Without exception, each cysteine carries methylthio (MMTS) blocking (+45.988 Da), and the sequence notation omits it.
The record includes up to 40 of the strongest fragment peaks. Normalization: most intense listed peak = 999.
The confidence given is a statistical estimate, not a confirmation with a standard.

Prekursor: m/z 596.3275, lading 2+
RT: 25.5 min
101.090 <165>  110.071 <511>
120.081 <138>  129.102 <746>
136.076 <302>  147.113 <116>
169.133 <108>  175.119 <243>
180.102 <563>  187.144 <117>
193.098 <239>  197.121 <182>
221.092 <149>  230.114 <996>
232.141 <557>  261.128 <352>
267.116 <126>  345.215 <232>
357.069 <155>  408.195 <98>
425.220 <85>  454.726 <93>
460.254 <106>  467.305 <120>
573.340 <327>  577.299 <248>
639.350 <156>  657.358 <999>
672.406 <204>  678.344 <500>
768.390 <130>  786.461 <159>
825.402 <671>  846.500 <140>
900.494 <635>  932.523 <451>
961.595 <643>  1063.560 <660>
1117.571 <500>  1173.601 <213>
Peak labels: 175.119 y1, 232.141 y2, 460.254 y4, 573.340 y5, 672.406 y6, 786.461 y7, 900.494 y8, 1063.560 y9, 136.076 imm. Y
Candidate: KYNNVLLDGR
ID confidence: 0.99
Mods: none | Formula: C52H86N16O16 | Intensity explained: 24% | Bonds covered: 8 of 9

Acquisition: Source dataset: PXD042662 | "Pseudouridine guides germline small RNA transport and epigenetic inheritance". The origin of the sample is Arabidopsis thaliana. Sample details: extract: anti-GFP immunoprecipitation. The proteins underwent trypsin digestion. The instrument used was Orbitrap Exploris 480.